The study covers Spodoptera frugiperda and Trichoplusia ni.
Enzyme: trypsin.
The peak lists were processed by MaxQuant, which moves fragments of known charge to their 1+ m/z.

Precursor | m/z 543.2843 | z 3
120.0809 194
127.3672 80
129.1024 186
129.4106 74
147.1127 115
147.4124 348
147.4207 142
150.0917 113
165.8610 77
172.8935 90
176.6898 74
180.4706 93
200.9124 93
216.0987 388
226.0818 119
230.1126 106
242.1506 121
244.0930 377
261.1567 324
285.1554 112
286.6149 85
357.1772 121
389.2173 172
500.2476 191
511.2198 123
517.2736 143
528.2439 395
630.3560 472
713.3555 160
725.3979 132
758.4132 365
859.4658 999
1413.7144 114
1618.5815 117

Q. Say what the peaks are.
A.
- y1-H2O, 129.1024
- y1, 147.1127
- a2, 216.0987
- b2-H2O, 226.0818
- int QT, 230.1126
- int LQ, 242.1506
- b2, 244.0930
- y2, 261.1567
- int IGN, 285.1554
- b3, 357.1772
- y3, 389.2173
- y4-NH3, 500.2476
- b5-NH3, 511.2198
- y4, 517.2736
- b5, 528.2439
- y5, 630.3560
- y6, 758.4132
- y7, 859.4658

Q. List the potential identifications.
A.
  NEIGNLQTQLQQNK (0.99)

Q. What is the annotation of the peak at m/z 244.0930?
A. m/z 244.0930: b2, the first 2 residues (NE), charge 1+.